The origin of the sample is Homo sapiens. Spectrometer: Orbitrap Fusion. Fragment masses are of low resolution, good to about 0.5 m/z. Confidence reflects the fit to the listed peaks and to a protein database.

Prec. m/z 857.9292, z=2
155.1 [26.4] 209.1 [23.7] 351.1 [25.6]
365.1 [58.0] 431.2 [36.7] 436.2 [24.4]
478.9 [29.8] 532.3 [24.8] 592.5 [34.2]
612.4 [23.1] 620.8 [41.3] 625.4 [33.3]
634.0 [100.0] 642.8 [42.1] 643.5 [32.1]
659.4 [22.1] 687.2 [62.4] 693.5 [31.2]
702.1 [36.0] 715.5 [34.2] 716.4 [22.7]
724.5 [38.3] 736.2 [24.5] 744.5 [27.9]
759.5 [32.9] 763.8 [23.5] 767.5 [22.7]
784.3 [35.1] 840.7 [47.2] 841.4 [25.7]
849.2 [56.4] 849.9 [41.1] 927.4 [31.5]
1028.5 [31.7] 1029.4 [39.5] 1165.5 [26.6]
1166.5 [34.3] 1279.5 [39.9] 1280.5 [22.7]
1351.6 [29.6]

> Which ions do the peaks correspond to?
y1 155.1
b3 365.1
y3 431.2
b4 436.2
y4 532.3
b11 2+ 592.5
b12 2+ 642.8
a6 659.4
b6 687.2
b13 2+ 724.5
y13 2+ 744.5
parent-H2O 2+ 849.2
parent-NH3 2+ 849.9
y8 927.4
y9 1028.5
b10-NH3 1029.4
y10 1165.5
y11 1279.5
y11 iso1 1280.5

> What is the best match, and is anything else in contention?
INHANHTGSNHTYLK[+8.0142]
Probability correct: 0.99
Could also be: none

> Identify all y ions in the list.
y1, y3, y4, y8, y9, y10, y11 and y13.

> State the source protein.
Inner nuclear membrane protein Man1 (LEMD3, Q9Y2U8), residues 424 to 438.

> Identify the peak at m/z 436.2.
m/z 436.2, ion b4, the first 4 residues (INHA), charge 1+.

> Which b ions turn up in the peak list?
b3, b4, b6, b11, b12 and b13.